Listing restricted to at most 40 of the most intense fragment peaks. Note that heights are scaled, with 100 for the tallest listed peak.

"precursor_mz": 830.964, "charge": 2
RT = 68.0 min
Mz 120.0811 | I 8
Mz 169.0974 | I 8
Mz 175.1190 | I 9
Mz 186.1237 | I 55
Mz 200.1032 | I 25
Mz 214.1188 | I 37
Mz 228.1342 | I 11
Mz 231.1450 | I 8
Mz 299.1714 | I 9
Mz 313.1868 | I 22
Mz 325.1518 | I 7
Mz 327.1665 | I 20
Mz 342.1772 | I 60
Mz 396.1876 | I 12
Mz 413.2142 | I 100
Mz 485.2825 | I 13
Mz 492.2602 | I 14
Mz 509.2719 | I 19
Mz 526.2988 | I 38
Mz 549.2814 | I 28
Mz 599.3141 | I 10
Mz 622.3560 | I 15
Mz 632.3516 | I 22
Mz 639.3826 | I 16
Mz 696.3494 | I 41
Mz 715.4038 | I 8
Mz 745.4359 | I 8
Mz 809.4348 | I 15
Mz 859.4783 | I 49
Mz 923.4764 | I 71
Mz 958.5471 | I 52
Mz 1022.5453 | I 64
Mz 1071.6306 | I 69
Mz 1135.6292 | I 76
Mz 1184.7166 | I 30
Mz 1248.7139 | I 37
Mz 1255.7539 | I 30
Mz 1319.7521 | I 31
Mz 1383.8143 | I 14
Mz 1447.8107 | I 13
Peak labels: y1 at 175.1190, y4 at 492.2602, y5 at 549.2814, y6 at 696.3494, y7 at 809.4348, y8 at 923.4764, y9 at 1022.5453, y10 at 1135.6292, y11 at 1248.7139, y12 at 1319.7521, y13 at 1447.8107, b2 at 214.1188, b3 at 342.1772, b4 at 413.2142, b5 at 526.2988, b6 at 639.3826, y5-CH4SO at 485.2825, y6-CH4SO at 632.3516, y7-CH4SO at 745.4359, y8-CH4SO at 859.4783, y9-CH4SO at 958.5471, y10-CH4SO at 1071.6306, y11-CH4SO at 1184.7166, y12-CH4SO at 1255.7539, y13-CH4SO at 1383.8143, b3-NH3 at 325.1518, b4-NH3 at 396.1876, b5-NH3 at 509.2719, b6-NH3 at 622.3560, a2 at 186.1237, internal-QA at 200.1032, internal-VQ at 228.1342, internal-VQA at 299.1714, internal-QAI at 313.1868, F immonium at 120.0811
What it could be:
#1 NVQAILVNIFGGIM(+15.99)R [0.99]
Modified residues: oxidation on M14; Molecular formula: C74H125N21O20S; Intensity explained: 95%; Backbone bonds with an ion: 11 of 14; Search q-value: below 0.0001; From protein: Succinate--CoA ligase [ADP-forming] subunit beta (sucC, Q0KE75); Location: 310-324; Protein's organism: Cupriavidus necator; Measured neutral mass: 1659.913 Da

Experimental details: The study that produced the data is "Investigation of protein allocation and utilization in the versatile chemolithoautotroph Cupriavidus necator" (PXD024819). Sample origin: Cupriavidus necator H16. Experimental condition: strain: H16 (DSM 428); genome: GCA_000009285.2; material: whole cells; setting: chemostat steady state; medium: minimal medium, ammonium limitation (fructose carbon source); dilution rate: 0.20 per hour. The digesting enzyme was trypsin. Spectra were acquired by HCD fragmentation; the instrument was Q Exactive HF.